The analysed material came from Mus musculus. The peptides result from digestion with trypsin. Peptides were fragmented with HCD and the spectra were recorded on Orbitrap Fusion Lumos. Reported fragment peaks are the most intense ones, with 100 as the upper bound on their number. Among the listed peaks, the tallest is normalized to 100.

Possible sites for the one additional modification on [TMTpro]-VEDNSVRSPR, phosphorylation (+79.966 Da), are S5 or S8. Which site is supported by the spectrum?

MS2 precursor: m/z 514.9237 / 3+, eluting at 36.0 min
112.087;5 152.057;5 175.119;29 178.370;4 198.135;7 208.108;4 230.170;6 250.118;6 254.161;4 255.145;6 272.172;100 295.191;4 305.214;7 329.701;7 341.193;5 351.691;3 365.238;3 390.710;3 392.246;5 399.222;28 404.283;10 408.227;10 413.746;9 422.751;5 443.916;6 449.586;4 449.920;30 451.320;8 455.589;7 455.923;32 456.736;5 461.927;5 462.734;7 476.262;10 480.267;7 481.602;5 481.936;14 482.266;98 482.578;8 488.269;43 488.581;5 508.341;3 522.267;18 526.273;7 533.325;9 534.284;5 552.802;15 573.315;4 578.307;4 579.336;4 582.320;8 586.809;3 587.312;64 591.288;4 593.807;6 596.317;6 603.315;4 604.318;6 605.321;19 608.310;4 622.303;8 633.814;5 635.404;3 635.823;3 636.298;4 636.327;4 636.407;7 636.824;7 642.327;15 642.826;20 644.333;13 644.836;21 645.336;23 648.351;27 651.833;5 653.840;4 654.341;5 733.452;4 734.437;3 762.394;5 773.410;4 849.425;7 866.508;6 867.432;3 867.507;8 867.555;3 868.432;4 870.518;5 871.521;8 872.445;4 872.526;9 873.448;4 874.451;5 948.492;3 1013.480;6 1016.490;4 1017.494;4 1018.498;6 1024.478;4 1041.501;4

With the modification at S8, the peptide reads [TMTpro]-VEDNSVRS[Phospho]PR. Modification at S8 explains b7 2+ at 552.802, b5 at 849.425 and b6 at 948.492; modification at S5 does not.

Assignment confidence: 99%
Explained peaks: 112.087 = imm. R-NH3; 175.119 = y1; 254.161 = y2-H2O; 255.145 = y2-NH3; 272.172 = y2; 305.214 = cleaved tag; 341.193 = y3-H3PO4; 399.222 = y7-H3PO4 2+; 404.283 = b1; 456.736 = y8-H3PO4 2+; 482.266 = precursor-H3PO4 3+; 533.325 = b2; 552.802 = b7 2+; 587.312 = b8-H3PO4 2+; 636.298 = b8 2+; 648.351 = b3; 762.394 = b4; 849.425 = b5; 948.492 = b6; 1041.501 = y9-H3PO4